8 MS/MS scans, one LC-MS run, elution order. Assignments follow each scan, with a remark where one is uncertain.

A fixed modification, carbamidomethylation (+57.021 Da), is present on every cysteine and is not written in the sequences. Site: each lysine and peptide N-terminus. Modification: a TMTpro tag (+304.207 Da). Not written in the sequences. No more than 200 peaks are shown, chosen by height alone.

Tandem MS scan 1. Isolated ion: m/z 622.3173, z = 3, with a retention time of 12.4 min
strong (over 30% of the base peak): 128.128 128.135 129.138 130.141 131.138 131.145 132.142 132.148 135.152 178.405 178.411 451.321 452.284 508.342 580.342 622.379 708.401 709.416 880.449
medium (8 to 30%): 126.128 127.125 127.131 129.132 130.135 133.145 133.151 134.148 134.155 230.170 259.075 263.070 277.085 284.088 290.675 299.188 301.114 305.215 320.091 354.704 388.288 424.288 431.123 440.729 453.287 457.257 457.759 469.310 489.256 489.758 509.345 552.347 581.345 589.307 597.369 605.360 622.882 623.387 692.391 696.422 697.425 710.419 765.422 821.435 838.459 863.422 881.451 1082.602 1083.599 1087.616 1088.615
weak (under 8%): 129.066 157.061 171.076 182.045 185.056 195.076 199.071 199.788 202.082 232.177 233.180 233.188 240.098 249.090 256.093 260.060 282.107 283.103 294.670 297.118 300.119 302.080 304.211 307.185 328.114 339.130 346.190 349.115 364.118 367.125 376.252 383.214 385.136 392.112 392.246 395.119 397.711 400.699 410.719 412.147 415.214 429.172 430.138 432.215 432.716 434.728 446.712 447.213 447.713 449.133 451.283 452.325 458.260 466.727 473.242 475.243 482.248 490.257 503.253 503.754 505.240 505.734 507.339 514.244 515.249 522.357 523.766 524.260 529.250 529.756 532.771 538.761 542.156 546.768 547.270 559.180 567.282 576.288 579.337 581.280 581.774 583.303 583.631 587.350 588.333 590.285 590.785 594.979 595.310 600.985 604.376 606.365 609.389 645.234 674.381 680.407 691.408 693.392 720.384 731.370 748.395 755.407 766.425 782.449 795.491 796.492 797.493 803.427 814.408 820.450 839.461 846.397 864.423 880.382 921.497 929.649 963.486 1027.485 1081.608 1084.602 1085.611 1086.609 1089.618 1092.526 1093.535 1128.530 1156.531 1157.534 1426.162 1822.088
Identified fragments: reporter ion 126.128 | reporter ion 127.125 | reporter ion 127.131 | reporter ion 128.128 | reporter ion 128.135 | reporter ion 129.132 | reporter ion 129.138 | reporter ion 130.135 | reporter ion 130.141 | reporter ion 131.138 | reporter ion 131.145 | reporter ion 132.142 | reporter ion 132.148 | reporter ion 133.145 | reporter ion 133.151 | reporter ion 134.148 | reporter ion 134.155 | reporter ion 135.152 | int SN 202.082 | int M[Oxidation]E-CO 249.090 | int M[Oxidation]E-H2O 259.075 | int DM[Oxidation] 263.070 | int M[Oxidation]E 277.085 | int QGD 301.114 | intact tag 305.215 | int GDM[Oxidation] 320.091 | int M[Oxidation]ES 364.118 | int DM[Oxidation]E 392.112 | a1+ 424.288 | int QQGD 429.172 | int GDM[Oxidation]E 449.133 | y1+ 451.321 | b1+ 452.284 | y1+ 13C 452.325 | b1+ 13C 453.287 | y2+ 508.342 | y2+ 13C 509.345 | a2+ 552.347 | b2+ 580.342 | b2+ 13C 581.345 | p-CH4SO+++ 600.985 | y3-H2O+ 604.376 | y3-NH3+ 605.360 | y3-NH3+ 13C 606.365 | a3+ 680.407 | y4-H2O+ 691.408 | y4-NH3+ 692.391 | y4-NH3+ 13C 693.392 | b3+ 708.401 | y4+ 709.416 | y4+ 13C 710.419 | b4-NH3+ 748.395 | b4+ 765.422 | b4+ 13C 766.425 | y5-H2O+ 820.450 | y5-NH3+ 821.435 | y5+ 838.459 | y5+ 13C 839.461 | b5-NH3+ 863.422 | b5-NH3+ 13C 864.423 | b5+ 880.449 | b5+ 13C 881.451 | y6-CH4SO+ 921.497 | b6-CH4SO+ 963.486 | b6+ 1027.485 | b7-CH4SO+ 1092.526 | b7-CH4SO+ 13C 1093.535 | a7+ 1128.530 | b7+ 1156.531 | b7+ 13C 1157.534
Candidates: {"FQQGDM[Oxidation]ESNGK": 0.99}

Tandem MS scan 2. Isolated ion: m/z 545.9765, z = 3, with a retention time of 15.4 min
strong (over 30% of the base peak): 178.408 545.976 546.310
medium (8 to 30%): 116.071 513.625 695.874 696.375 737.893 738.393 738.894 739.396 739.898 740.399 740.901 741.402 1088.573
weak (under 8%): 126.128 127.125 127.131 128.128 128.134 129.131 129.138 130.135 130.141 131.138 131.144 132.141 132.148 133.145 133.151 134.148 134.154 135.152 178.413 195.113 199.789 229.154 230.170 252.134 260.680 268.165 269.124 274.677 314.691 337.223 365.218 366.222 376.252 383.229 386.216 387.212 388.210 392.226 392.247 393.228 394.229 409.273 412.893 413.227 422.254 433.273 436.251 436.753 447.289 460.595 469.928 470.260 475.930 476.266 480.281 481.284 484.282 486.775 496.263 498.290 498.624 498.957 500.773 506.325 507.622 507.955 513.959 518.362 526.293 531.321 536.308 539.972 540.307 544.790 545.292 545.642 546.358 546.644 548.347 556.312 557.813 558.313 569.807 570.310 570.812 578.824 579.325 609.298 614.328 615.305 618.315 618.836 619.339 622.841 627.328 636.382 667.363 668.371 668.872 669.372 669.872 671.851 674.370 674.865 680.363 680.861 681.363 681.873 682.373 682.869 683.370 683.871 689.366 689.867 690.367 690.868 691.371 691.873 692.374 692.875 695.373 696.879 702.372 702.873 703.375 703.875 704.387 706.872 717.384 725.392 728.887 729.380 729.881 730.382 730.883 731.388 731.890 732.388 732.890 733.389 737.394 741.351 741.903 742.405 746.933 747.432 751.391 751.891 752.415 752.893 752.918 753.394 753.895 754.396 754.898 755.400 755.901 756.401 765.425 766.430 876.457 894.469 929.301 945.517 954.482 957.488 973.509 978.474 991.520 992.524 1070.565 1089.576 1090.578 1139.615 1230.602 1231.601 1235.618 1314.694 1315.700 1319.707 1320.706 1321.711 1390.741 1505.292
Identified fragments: y1+ 116.071 | reporter ion 126.128 | reporter ion 127.125 | reporter ion 127.131 | reporter ion 128.128 | reporter ion 128.134 | reporter ion 129.131 | reporter ion 129.138 | reporter ion 130.135 | reporter ion 130.141 | reporter ion 131.138 | reporter ion 131.144 | reporter ion 132.141 | reporter ion 132.148 | reporter ion 133.145 | reporter ion 133.151 | reporter ion 134.148 | reporter ion 134.154 | reporter ion 135.152 | y2+ 229.154 | int PPG 252.134 | y3-H2O+ 268.165 | b2++ 274.677 | b3-NH3++ 314.691 | y4-H2O+ 365.218 | y4-H2O+ 13C 366.222 | y4+ 383.229 | b1+ 392.247 | b5++ 436.251 | b5++ 13C 436.753 | y5+ 480.281 | y5+ 13C 481.284 | y9++ 496.263 | b6++ 500.773 | b2-NH3+ 531.321 | p-H2O+++ 539.972 | p-H2O+++ 13C 540.307 | p+++ 545.976 | p+++ 13C 546.310 | p+++ 13C2 546.644 | b2+ 548.347 | b7-NH3++ 570.310 | b7-NH3++ 13C 570.812 | b7++ 578.824 | b7++ 13C 579.325 | int PPEER 609.298 | y11-NH3++ 614.328 | b8-NH3++ 618.836 | b8-NH3++ 13C 619.339 | y11++ 622.841 | y6+ 636.382 | b9-NH3++ 667.363 | b10-NH3++ 695.874 | b10-NH3++ 13C 696.375 | b10-NH3++ 13C2 696.879 | b10++ 704.387 | b11-NH3++ 752.415 | b11-NH3++ 13C 752.918 | y7+ 765.425 | y7+ 13C 766.430 | y8-H2O+ 876.457 | y8+ 894.469 | y9-H2O+ 973.509 | y9+ 991.520 | y9+ 13C 992.524 | y10-H2O+ 1070.565 | y10+ 1088.573 | y10+ 13C 1089.576 | y10+ 13C2 1090.578 | b7-NH3+ 1139.615 | b10-NH3+ 1390.741
Candidates: {"SRPPEERPPGLP": 0.99}

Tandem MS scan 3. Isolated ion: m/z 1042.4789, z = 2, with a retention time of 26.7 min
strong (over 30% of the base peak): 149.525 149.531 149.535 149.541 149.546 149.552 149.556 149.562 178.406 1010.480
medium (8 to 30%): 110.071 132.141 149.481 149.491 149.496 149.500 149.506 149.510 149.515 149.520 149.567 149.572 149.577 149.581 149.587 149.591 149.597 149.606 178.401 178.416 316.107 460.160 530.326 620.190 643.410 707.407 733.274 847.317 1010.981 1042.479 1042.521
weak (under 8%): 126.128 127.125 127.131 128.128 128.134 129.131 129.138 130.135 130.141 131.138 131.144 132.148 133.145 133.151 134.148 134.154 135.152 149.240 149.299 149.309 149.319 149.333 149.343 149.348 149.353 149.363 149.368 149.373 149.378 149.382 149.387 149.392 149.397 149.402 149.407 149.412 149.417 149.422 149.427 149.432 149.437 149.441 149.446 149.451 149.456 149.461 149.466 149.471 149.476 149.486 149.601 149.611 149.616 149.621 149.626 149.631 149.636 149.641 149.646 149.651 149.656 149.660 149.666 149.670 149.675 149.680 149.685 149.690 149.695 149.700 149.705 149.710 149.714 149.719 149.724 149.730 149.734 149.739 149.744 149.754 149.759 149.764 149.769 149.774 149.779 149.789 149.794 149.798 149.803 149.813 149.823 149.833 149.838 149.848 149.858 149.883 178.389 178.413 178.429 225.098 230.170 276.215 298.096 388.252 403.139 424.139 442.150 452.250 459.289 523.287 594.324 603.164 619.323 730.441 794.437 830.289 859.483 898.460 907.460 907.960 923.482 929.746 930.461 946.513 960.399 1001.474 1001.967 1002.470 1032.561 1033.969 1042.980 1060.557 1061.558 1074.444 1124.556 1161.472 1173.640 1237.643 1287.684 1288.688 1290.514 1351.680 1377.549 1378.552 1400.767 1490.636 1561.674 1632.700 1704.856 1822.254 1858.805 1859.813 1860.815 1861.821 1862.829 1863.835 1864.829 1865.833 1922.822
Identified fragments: immonium H 110.071 | reporter ion 126.128 | reporter ion 127.125 | reporter ion 127.131 | reporter ion 128.128 | reporter ion 128.134 | reporter ion 129.131 | reporter ion 129.138 | reporter ion 130.135 | reporter ion 130.141 | reporter ion 131.138 | reporter ion 131.144 | reporter ion 132.141 | reporter ion 132.148 | reporter ion 133.145 | reporter ion 133.151 | reporter ion 134.148 | reporter ion 134.154 | reporter ion 135.152 | y2-H2O+ 298.096 | y2+ 316.107 | y3+ 403.139 | y4-H2O+ 442.150 | b1+ 452.250 | b2-CH4SO+ 459.289 | y4+ 460.160 | b2+ 523.287 | b3-CH4SO+ 530.326 | b3+ 594.324 | y5+ 620.190 | b4-CH4SO+ 643.410 | b4+ 707.407 | b5-CH4SO+ 730.441 | y6+ 733.274 | b5+ 794.437 | y7-NH3+ 830.289 | y7+ 847.317 | b6-CH4SO+ 859.483 | b6+ 923.482 | b7-CH4SO+ 946.513 | y8+ 960.399 | p-CH4SO++ 1010.480 | p-CH4SO++ 13C 1010.981 | p-NH3++ 1033.969 | p++ 1042.479 | p++ 13C 1042.980 | b8-CH4SO+ 1060.557 | b8-CH4SO+ 13C 1061.558 | y9+ 1074.444 | b8+ 1124.556 | y10+ 1161.472 | b9-CH4SO+ 1173.640 | b9+ 1237.643 | b10-CH4SO+ 1287.684 | b10-CH4SO+ 13C 1288.688 | y11+ 1290.514 | b10+ 1351.680 | y12+ 1377.549 | y12+ 13C 1378.552 | b11-CH4SO+ 1400.767 | y13+ 1490.636 | y14+ 1561.674 | y15+ 1632.700 | b14-CH4SO+ 1704.856
Candidates: {"M[Oxidation]AAISESNINLCGSHC": 0.90}

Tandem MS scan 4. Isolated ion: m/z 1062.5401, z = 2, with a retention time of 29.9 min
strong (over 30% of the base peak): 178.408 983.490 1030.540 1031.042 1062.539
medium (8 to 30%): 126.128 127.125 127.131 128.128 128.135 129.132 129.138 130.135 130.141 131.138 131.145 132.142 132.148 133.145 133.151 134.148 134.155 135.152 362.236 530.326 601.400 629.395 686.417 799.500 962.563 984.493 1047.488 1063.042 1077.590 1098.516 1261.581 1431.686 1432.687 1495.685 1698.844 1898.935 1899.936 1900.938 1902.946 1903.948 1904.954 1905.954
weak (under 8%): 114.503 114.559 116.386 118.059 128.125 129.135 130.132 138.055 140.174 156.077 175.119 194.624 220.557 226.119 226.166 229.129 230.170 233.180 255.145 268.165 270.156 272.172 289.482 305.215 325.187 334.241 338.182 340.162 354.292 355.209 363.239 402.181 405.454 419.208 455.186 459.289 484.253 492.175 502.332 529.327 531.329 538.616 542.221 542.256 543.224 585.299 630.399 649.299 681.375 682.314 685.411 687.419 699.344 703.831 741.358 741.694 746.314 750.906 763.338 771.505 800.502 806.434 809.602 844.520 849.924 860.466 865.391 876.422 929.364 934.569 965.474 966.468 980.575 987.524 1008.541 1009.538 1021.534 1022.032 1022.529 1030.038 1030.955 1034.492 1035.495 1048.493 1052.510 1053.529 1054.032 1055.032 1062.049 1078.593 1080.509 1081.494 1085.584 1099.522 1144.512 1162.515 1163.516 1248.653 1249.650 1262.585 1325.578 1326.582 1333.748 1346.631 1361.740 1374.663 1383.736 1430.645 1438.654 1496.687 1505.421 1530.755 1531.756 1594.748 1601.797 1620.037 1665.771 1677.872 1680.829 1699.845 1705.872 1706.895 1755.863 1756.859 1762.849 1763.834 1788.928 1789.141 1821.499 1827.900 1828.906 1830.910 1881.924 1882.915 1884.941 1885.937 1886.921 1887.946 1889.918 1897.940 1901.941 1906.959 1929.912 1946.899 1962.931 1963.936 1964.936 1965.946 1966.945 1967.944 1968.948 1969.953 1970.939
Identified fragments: reporter ion 126.128 | reporter ion 127.125 | reporter ion 127.131 | reporter ion 128.125 | reporter ion 128.128 | reporter ion 128.135 | reporter ion 129.132 | reporter ion 129.135 | reporter ion 129.138 | reporter ion 130.132 | reporter ion 130.135 | reporter ion 130.141 | reporter ion 131.138 | reporter ion 131.145 | reporter ion 132.142 | reporter ion 132.148 | reporter ion 133.145 | reporter ion 133.151 | reporter ion 134.148 | reporter ion 134.155 | reporter ion 135.152 | y1+ 175.119 | y2-NH3+ 255.145 | y2+ 272.172 | intact tag 305.215 | y3-CH4SO+ 355.209 | y3-NH3+ 402.181 | y3+ 419.208 | y4-CH4SO+ 484.253 | y5-CH4SO+ 585.299 | a4+ 601.400 | b4+ 629.395 | b4+ 13C 630.399 | y5+ 649.299 | y6-CH4SO+ 699.344 | y6-NH3+ 746.314 | y6+ 763.338 | y7+ 876.422 | p-CH4SO++ 1030.540 | p-CH4SO++ 13C 1031.042 | p-H2O++ 1053.529 | p-NH3++ 1054.032 | p++ 1062.539 | p++ 13C 1063.042 | b9+ 1248.653 | b9+ 13C 1249.650 | a10+ 1333.748 | b10+ 1361.740 | y12-CH4SO+ 1431.686 | y12-CH4SO+ 13C 1432.687 | y12+ 1495.685 | y12+ 13C 1496.687 | a13+ 1677.872 | b13+ 1705.872
Candidates: {"PAVGIYNDNINTEM[Oxidation]PR": 0.55, "PAGVIYNDNINTEM[Oxidation]PR": 0.30}
Two adjacent residues could be the other way round.

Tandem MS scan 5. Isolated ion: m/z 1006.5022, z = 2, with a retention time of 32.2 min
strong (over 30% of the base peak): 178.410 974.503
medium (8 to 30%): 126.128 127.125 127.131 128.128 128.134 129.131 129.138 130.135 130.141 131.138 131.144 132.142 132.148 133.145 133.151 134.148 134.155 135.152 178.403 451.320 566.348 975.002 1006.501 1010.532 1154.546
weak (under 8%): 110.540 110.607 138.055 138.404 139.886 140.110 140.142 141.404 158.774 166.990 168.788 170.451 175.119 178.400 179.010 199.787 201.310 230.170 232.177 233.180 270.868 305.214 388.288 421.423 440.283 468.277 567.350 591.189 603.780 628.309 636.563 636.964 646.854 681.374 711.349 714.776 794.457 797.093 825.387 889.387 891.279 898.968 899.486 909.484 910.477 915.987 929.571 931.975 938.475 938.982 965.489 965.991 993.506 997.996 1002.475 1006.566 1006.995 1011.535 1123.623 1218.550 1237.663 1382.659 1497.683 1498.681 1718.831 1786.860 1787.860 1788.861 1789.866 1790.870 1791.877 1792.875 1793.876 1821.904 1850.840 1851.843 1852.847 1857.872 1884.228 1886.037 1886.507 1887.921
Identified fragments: reporter ion 126.128 | reporter ion 127.125 | reporter ion 127.131 | reporter ion 128.128 | reporter ion 128.134 | reporter ion 129.131 | reporter ion 129.138 | reporter ion 130.135 | reporter ion 130.141 | reporter ion 131.138 | reporter ion 131.144 | reporter ion 132.142 | reporter ion 132.148 | reporter ion 133.145 | reporter ion 133.151 | reporter ion 134.148 | reporter ion 134.155 | reporter ion 135.152 | intact tag 305.214 | a1+ 440.283 | y1+ 451.320 | b1+ 468.277 | y2+ 566.348 | y2+ 13C 567.350 | b2+ 628.309 | y3+ 681.374 | b3-CH4SO+ 711.349 | y4+ 794.457 | b4-CH4SO+ 825.387 | b4+ 889.387 | y5+ 909.484 | b5-CH4SO+ 938.475 | p-CH4SO++ 974.503 | p-CH4SO++ 13C 975.002 | y6-NH3+ 993.506 | p-NH3++ 997.996 | b5+ 1002.475 | p++ 1006.501 | p++ 13C 1006.995 | y6+ 1010.532 | y6+ 13C 1011.535 | y7+ 1123.623 | b7-CH4SO+ 1154.546 | b7+ 1218.550 | y8+ 1237.663 | b9-CH4SO+ 1382.659 | b10-CH4SO+ 1497.683 | b10-CH4SO+ 13C 1498.681
Candidates: {"YCM[Oxidation]NITDIDDK": 0.99}

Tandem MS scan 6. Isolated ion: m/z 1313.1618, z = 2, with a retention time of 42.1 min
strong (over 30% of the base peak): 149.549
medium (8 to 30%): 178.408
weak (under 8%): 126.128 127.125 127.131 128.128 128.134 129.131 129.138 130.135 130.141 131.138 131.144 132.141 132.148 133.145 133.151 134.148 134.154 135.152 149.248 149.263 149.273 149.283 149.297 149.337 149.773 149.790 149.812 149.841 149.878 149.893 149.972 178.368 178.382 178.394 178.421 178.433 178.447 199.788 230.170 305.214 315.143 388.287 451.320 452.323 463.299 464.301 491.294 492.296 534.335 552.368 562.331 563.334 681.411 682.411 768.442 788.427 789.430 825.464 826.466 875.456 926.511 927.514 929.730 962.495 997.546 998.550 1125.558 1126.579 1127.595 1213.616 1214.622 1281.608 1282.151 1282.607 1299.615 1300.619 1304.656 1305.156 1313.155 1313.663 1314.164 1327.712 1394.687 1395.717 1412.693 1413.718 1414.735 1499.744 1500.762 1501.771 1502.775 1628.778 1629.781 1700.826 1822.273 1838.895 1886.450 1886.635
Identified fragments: reporter ion 126.128 | reporter ion 127.125 | reporter ion 127.131 | reporter ion 128.128 | reporter ion 128.134 | reporter ion 129.131 | reporter ion 129.138 | reporter ion 130.135 | reporter ion 130.141 | reporter ion 131.138 | reporter ion 131.144 | reporter ion 132.141 | reporter ion 132.148 | reporter ion 133.145 | reporter ion 133.151 | reporter ion 134.148 | reporter ion 134.154 | reporter ion 135.152 | intact tag 305.214 | y1+ 451.320 | y1+ 13C 452.323 | a1+ 463.299 | a1+ 13C 464.301 | b1+ 491.294 | b1+ 13C 492.296 | a2+ 534.335 | y2+ 552.368 | b2+ 562.331 | b2+ 13C 563.334 | y3+ 681.411 | y3+ 13C 682.411 | y4+ 768.442 | b4+ 788.427 | b4+ 13C 789.430 | y5+ 825.464 | y5+ 13C 826.466 | b5+ 875.456 | y6+ 926.511 | y6+ 13C 927.514 | b6+ 962.495 | y7+ 997.546 | y7+ 13C 998.550 | b7+ 1125.558 | y9+ 1213.616 | y9+ 13C 1214.622 | b9-H2O+ 1281.608 | b9-H2O+ 13C 1282.607 | b9+ 1299.615 | b9+ 13C 1300.619 | p-NH3++ 1304.656 | p-NH3++ 13C 1305.156 | p++ 1313.155 | b10-H2O+ 1394.687 | y11-H2O+ 1395.717 | b10+ 1412.693 | b11+ 1499.744 | y12+ 1500.762 | y12+ 13C 1501.771 | y12+ 13C2 1502.775 | b12+ 1628.778 | b12+ 13C 1629.781
Candidates: {"WAPESSYSSISEATGSETK": 0.90}

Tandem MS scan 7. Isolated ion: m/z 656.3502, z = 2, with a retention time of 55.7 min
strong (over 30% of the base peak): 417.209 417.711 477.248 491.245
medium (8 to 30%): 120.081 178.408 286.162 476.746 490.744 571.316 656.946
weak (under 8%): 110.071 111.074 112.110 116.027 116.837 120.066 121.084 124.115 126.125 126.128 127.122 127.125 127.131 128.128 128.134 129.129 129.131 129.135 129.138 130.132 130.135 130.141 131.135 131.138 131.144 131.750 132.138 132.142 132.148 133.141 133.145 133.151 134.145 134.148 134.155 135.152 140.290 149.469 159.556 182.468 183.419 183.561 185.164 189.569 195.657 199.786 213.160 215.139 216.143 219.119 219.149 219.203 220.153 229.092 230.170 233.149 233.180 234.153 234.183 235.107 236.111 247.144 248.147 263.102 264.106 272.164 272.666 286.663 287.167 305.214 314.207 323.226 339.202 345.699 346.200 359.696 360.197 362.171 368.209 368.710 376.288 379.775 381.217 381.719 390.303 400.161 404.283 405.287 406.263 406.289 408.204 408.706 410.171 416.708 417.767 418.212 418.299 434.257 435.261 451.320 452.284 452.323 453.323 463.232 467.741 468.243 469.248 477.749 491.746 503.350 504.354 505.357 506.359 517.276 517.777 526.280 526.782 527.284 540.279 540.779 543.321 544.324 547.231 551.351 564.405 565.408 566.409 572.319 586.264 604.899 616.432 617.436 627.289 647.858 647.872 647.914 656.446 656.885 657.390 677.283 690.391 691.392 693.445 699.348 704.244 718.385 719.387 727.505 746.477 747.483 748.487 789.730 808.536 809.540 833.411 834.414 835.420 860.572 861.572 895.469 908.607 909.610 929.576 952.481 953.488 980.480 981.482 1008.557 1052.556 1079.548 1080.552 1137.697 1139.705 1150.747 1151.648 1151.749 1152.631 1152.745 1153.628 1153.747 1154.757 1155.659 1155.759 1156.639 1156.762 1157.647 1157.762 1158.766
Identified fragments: immonium H 110.071 | immonium H 13C 111.074 | y1+ 120.066 | immonium F 120.081 | immonium F 13C 121.084 | reporter ion 126.125 | reporter ion 126.128 | reporter ion 127.122 | reporter ion 127.125 | reporter ion 127.131 | reporter ion 128.128 | reporter ion 128.134 | reporter ion 129.129 | reporter ion 129.131 | reporter ion 129.135 | reporter ion 129.138 | reporter ion 130.132 | reporter ion 130.135 | reporter ion 130.141 | reporter ion 131.135 | reporter ion 131.138 | reporter ion 131.144 | reporter ion 132.138 | reporter ion 132.142 | reporter ion 132.148 | reporter ion 133.141 | reporter ion 133.145 | reporter ion 133.151 | reporter ion 134.145 | reporter ion 134.148 | reporter ion 134.155 | reporter ion 135.152 | y2-H2O+ 215.139 | y2-H2O+ 13C 216.143 | y2+ 233.149 | y2+ 13C 234.153 | intact tag 305.214 | y3-H2O+ 314.207 | int DFV 362.171 | int HFD 400.161 | a1+ 406.263 | b4-H2O++ 408.204 | int FDF 410.171 | b4++ 417.209 | b1+ 434.257 | b1+ 13C 435.261 | b5++ 490.744 | b6++ 540.279 | a2+ 543.321 | a2+ 13C 544.324 | int HFDF 547.231 | b2+ 571.316 | b2+ 13C 572.319 | a3+ 690.391 | b3+ 718.385 | b4+ 833.411 | a5+ 952.481 | b5+ 980.480 | b6+ 1079.548
Candidates: {"EHFDFVLT": 0.95}

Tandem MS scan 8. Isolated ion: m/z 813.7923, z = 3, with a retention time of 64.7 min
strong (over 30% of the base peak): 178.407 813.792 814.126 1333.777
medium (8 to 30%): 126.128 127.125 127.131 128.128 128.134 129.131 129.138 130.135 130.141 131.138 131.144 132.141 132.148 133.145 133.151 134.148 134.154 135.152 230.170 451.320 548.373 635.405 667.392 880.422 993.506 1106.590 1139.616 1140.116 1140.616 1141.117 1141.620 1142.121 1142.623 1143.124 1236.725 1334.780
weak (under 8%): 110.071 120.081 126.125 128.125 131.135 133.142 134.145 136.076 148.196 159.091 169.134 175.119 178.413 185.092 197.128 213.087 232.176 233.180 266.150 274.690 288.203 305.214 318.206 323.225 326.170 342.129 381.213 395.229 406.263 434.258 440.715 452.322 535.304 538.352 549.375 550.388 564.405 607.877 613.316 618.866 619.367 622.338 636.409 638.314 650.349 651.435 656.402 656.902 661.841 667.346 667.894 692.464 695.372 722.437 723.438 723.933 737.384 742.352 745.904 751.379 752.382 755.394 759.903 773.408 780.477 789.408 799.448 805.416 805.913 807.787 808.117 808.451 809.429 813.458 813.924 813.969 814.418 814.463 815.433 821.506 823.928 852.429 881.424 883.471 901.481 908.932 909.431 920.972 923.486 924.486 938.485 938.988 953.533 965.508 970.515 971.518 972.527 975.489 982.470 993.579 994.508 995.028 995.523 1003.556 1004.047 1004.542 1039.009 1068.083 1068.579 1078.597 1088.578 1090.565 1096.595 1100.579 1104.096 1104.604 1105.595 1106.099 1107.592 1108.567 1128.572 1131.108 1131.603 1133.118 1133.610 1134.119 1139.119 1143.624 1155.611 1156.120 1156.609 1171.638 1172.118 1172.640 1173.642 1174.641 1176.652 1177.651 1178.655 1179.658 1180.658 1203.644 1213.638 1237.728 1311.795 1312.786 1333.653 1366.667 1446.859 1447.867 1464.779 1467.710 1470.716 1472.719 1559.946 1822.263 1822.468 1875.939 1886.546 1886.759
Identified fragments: no ion series assigned
Candidates: no reliable match

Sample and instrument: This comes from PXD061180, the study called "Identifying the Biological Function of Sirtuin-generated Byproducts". Source species: Homo sapiens. The sample: strain: HCT116; material: cell lysate; extract: soluble fraction after 48-58 °C heat gradient; multiplexed treatments: water control, O-acetyl-ADP-ribose, ADP-ribose, nicotinamide, NAD, AMP (1 mM each). The peptides result from digestion with trypsin. Measured on Orbitrap Fusion Lumos (HCD).